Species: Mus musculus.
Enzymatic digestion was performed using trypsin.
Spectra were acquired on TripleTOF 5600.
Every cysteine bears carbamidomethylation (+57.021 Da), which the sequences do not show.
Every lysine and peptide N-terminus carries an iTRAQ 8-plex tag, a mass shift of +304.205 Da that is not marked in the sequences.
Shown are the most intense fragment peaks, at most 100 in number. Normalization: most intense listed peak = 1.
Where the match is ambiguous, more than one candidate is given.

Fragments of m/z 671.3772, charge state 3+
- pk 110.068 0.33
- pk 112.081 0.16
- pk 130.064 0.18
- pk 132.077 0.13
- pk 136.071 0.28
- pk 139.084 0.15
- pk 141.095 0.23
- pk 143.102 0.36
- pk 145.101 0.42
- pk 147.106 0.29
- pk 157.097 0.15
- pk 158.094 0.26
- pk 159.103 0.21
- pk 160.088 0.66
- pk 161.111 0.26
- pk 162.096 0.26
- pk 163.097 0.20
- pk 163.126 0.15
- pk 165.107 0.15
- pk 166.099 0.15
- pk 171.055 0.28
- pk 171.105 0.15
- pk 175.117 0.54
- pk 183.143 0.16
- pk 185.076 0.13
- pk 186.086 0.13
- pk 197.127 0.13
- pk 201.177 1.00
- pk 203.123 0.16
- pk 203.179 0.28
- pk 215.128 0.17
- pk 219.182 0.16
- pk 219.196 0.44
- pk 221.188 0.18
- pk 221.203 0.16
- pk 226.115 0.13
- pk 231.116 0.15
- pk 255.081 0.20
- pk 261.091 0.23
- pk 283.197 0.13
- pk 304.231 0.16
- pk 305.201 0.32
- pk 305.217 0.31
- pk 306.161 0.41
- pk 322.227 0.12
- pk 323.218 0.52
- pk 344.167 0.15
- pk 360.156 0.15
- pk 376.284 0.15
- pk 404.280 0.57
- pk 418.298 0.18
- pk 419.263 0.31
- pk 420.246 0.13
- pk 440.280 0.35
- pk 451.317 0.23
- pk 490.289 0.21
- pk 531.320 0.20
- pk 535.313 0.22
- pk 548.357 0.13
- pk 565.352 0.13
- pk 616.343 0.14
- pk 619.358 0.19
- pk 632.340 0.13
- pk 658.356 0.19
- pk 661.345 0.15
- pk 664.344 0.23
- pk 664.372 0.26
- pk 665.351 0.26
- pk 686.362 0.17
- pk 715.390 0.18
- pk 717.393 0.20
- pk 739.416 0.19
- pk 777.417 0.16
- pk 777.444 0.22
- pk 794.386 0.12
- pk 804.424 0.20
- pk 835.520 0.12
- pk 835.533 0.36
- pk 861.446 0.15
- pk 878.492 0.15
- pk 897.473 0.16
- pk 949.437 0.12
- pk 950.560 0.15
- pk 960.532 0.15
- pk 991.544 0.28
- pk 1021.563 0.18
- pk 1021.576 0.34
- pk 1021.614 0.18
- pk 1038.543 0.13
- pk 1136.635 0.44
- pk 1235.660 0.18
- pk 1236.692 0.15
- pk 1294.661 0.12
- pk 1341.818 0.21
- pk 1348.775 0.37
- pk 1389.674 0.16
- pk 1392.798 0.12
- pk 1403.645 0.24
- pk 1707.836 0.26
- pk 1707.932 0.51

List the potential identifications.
{"VMEIVDADEKVR": "99%"}

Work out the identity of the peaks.
158.094: y1-NH3
175.117: y1
376.284: a1
404.280: b1
535.313: b2
664.372: b3
739.416: y10 2+
777.444: b4
835.533: y4
950.560: y5
991.544: b6
1021.576: y6
1136.635: y7
1348.775: y9